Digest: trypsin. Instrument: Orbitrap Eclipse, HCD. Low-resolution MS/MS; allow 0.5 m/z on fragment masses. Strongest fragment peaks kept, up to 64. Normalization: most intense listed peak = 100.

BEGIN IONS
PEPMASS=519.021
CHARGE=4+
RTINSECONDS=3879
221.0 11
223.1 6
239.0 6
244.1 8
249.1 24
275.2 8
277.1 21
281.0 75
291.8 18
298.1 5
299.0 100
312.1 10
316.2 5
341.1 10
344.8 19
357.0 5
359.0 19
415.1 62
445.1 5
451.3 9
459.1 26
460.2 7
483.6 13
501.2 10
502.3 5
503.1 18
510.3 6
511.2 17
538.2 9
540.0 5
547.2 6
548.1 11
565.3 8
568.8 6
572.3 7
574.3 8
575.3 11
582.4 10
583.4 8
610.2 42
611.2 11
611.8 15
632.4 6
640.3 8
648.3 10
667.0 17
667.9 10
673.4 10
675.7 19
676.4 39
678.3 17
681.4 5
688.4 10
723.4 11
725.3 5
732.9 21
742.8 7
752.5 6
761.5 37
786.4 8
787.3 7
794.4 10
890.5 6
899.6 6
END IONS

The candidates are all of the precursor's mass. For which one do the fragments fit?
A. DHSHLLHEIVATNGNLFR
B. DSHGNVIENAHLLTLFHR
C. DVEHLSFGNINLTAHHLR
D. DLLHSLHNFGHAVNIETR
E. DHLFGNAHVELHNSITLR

Answer: B
Matching b and y ions: 5 for A, 15 for B, 6 for C, 5 for D and 6 for E.

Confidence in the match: 99%
Peak assignments:
mz,ion
312.1,y2
459.1,y3
460.2,y3+i
483.6,b9(2+)
511.2,b5
572.3,y4
610.2,b6
611.2,b6+i
611.8,y10(2+)
673.4,y5
676.4,y11(2+)
723.4,b7
732.9,y12(2+)
786.4,y6
899.6,y7